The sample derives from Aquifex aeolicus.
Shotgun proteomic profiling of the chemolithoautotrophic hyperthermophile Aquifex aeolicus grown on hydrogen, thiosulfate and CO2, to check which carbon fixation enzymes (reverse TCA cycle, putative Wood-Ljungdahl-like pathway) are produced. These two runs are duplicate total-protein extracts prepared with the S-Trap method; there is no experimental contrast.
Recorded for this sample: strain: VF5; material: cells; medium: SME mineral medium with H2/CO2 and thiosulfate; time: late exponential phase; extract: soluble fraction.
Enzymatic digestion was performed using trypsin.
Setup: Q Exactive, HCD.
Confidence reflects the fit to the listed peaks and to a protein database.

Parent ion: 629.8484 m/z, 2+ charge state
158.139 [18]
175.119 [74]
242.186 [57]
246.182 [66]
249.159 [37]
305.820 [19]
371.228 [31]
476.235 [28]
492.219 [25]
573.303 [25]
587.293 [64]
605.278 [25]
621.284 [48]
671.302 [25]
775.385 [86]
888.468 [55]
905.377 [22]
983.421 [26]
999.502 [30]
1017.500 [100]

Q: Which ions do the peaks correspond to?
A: y2 +VK at 246.182, y4 +N[+0.9840]D at 476.235, y5 +E at 605.278, y7 +GI at 775.385, y8 +L at 888.468, y9 +E at 1017.500, y10^2+ +K at 573.303, b2 +LK at 242.186, b3 +E at 371.228, y9-H2O at 999.502

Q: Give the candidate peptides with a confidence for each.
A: LKELGIEN[+0.9840]DVK 0.95

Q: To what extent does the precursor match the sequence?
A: m/z calculated: 629.8481. Resulting error: +0.5 ppm.

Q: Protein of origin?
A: GDP-mannose 4,6-dehydratase (rfbD, O67175), residues 45 to 55.

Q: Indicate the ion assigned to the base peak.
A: The peak at m/z 1017.500 comes from y9, that is, the last 9 residues (ELGIENDVK), charge 1+.

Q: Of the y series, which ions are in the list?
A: y2, y4, y5, y7, y8, y9 and y10.